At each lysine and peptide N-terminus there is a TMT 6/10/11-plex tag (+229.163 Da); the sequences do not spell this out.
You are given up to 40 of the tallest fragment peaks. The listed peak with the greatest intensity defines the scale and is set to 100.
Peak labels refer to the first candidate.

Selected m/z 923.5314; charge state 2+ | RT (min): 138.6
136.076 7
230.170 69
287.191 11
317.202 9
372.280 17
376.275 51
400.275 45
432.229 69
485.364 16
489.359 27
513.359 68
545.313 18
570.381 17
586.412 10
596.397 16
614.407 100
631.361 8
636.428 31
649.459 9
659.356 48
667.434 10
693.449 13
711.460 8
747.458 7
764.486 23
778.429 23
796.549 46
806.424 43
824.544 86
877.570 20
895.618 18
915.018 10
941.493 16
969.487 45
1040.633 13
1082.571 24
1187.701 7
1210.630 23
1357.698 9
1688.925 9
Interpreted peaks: 376.28 y1 +K, 489.36 y2 +L, 636.43 y3 +F, 764.49 y4 +Q, 877.57 y5 +L, 1040.63 y6 +Y, 1187.70 y7 +F, 317.20 b1 +S, 432.23 b2 +D, 545.31 b3 +L, 659.36 b4 +N, 806.42 b5 +F, 969.49 b6 +Y, 1082.57 b7 +L, 1210.63 b8 +Q, 1357.70 b9 +F, 747.46 y4-NH3, 631.36 a4, 778.43 a5, 941.49 a6, 915.02 parent-NH3(2+), 136.08 Imm-Y, 230.17 whole tag
Interpretation: SDLNFYLQFLK
Posterior probability: 0.99
Elemental formula: C83[13C]8H138N16[15N]2O22
Explained intensity: 55%
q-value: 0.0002
Protein: V-type proton ATPase subunit H (VhaSFD, Q9V3J1)
Species: Drosophila melanogaster
Neutral mass: 1845.048 Da
Order taken from the database: none

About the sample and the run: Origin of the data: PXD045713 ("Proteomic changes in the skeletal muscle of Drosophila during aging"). The sample under study is from Drosophila melanogaster. Conditions of this sample: run type: fraction series; strain: w1118; material: thorax (skeletal muscle), male; mixed conditions: age 1 week and 8 weeks; fraction: 14. The digest was prepared with trypsin. Tandem mass spectra were obtained on Orbitrap Fusion by means of HCD fragmentation.